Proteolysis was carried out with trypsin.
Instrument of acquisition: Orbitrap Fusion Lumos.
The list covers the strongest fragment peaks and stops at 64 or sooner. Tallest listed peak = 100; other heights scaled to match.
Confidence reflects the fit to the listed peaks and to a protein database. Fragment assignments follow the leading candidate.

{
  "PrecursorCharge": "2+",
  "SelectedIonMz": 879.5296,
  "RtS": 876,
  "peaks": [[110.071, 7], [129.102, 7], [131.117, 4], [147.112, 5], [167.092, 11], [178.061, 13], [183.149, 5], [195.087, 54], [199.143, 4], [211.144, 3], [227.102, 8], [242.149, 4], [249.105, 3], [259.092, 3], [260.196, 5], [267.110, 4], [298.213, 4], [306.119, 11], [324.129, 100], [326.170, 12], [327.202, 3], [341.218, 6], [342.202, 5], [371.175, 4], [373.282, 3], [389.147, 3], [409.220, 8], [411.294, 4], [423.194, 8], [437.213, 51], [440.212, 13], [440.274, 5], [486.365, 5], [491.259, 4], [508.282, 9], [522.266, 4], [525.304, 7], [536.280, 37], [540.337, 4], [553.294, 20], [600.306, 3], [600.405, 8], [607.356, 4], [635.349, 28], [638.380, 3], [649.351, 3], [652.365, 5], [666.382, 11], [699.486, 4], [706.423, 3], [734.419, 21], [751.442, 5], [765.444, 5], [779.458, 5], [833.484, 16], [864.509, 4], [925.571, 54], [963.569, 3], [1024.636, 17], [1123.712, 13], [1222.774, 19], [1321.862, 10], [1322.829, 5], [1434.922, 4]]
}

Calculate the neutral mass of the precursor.
The calculation (m/z − 1.00728) × 2 returns 1757.045 Da.

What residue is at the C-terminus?
It is lysine (K).

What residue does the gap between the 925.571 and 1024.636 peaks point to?
The distance between the peaks is 99.065, which fits the residue mass of valine (V), 99.068.

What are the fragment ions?
| m/z | ion |
|---|---|
| 147.112 | y1 +K |
| 260.196 | y2 +L |
| 373.282 | y3 +L |
| 486.365 | y4 +L |
| 600.405 | y5 +N |
| 925.571 | y8 +PEV |
| 1024.636 | y9 +V |
| 1123.712 | y10 +V |
| 1222.774 | y11 +V |
| 1434.922 | y13 +IV |
| 195.087 | b2 +GH |
| 324.129 | b3 +E |
| 437.213 | b4 +I |
| 536.280 | b5 +V |
| 635.349 | b6 +V |
| 734.419 | b7 +V |
| 833.484 | b8 +V |
| 129.102 | y1-18 |
| 306.119 | b3-18 |
| 167.092 | a2 |
| 409.220 | a4 |
| 607.356 | a6 |
| 706.423 | a7 |
| 199.143 | internal VV |
| 227.102 | internal PE |
| 267.110 | internal HE |
| 298.213 | internal VVV |
| 326.170 | internal VPE |
| 327.202 | internal VNL |
| 341.218 | internal NLL |
| 342.202 | internal EIV |
| 411.294 | internal IVVV |
| 440.212 | internal PEVN |
| 553.294 | internal PEVNL |
| 666.382 | internal PEVNLL |
| 110.071 | imm. H |

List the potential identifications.
1. GHEIVVVVPEVNLLLK, probability 0.99

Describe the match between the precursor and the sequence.
That is an error of -0.3 ppm, since the calculated m/z is 879.5298.

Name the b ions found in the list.
b2, b3, b4, b5, b6, b7 and b8.

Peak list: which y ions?
y1, y2, y3, y4, y5, y8, y9, y10, y11 and y13.

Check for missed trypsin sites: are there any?
Zero missed sites.